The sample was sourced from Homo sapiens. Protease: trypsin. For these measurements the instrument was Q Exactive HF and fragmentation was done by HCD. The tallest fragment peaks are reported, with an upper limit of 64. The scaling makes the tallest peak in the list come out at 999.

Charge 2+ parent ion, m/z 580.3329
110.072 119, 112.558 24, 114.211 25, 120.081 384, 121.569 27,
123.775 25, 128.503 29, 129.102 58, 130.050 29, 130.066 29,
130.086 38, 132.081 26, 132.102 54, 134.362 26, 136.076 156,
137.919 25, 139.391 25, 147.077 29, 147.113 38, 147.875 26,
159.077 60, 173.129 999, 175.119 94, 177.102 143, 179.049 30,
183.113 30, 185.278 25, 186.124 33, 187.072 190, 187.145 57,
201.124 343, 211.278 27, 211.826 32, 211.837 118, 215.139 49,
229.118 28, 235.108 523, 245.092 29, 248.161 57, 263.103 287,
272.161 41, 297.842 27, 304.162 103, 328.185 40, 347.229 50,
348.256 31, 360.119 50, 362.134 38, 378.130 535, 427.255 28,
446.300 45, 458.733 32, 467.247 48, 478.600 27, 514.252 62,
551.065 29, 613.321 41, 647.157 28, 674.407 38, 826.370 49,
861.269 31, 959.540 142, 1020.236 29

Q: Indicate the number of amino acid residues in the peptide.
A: Residue count: 11.

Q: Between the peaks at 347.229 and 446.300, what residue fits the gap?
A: Delta = 99.071; match: valine (V) (residue mass 99.068).

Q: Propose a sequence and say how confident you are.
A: SLADVEVVVTK (prob. 99%)

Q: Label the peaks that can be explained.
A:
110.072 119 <?>, 112.558 24 <?>, 114.211 25 <?>, 120.081 384 <?>, 121.569 27 <?>,
123.775 25 <?>, 128.503 29 <?>, 129.102 58 <y1-H2O>, 130.050 29 <?>, 130.066 29 <?>,
130.086 38 <y1-NH3>, 132.081 26 <?>, 132.102 54 <?>, 134.362 26 <?>, 136.076 156 <?>,
137.919 25 <?>, 139.391 25 <?>, 147.077 29 <?>, 147.113 38 <y1>, 147.875 26 <?>,
159.077 60 <?>, 173.129 999 <a2>, 175.119 94 <?>, 177.102 143 <?>, 179.049 30 <?>,
183.113 30 <b2-H2O>, 185.278 25 <?>, 186.124 33 <?>, 187.072 190 <?>, 187.145 57 <?>,
201.124 343 <b2>, 211.278 27 <?>, 211.826 32 <?>, 211.837 118 <?>, 215.139 49 <?>,
229.118 28 <?>, 235.108 523 <?>, 245.092 29 <?>, 248.161 57 <y2>, 263.103 287 <?>,
272.161 41 <b3>, 297.842 27 <?>, 304.162 103 <?>, 328.185 40 <internal VEV>, 347.229 50 <y3>,
348.256 31 <?>, 360.119 50 <?>, 362.134 38 <?>, 378.130 535 <?>, 427.255 28 <internal VEVV>,
446.300 45 <y4>, 458.733 32 <?>, 467.247 48 <?>, 478.600 27 <?>, 514.252 62 <?>,
551.065 29 <?>, 613.321 41 <?>, 647.157 28 <?>, 674.407 38 <y6>, 826.370 49 <?>,
861.269 31 <?>, 959.540 142 <y9>, 1020.236 29 <?>

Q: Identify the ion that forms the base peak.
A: m/z 173.129 is identified as a2, representing the first 2 residues (SL), charge 1+, minus CO.

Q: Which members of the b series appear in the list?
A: b2 and b3.